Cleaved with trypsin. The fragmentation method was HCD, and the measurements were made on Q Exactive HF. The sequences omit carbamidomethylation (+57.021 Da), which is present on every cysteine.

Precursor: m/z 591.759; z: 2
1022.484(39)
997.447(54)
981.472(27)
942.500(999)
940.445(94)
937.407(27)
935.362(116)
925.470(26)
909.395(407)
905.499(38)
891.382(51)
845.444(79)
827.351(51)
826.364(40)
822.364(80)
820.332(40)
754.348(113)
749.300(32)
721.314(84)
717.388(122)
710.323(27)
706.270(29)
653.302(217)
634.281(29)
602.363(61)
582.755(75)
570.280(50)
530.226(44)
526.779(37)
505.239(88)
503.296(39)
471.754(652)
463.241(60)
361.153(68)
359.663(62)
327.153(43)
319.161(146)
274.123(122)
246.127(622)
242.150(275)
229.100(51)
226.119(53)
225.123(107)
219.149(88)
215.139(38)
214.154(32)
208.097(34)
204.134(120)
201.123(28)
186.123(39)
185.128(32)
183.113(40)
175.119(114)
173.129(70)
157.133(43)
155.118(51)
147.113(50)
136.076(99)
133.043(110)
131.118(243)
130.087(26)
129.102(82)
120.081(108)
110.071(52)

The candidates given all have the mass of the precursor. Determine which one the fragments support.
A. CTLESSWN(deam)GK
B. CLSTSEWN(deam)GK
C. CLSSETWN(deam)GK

Answer B: CLSTSEWN(deam)GK. Matching the b and y ions to the spectrum gives 5 for A, 11 for B and 9 for C.

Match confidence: 99%
Matched peaks: 129.102: y1-H2O; 130.087: y1-NH3; 133.043: a1; 147.113: y1; 186.123: y2-H2O; 204.134: y2; 246.127: a2; 274.123: b2; 319.161: y3; 361.153: b3; 505.239: y4; 582.755: prec-H2O++; 634.281: y5; 721.314: y6; 822.364: y7; 891.382: y8-H2O; 909.395: y8; 1022.484: y9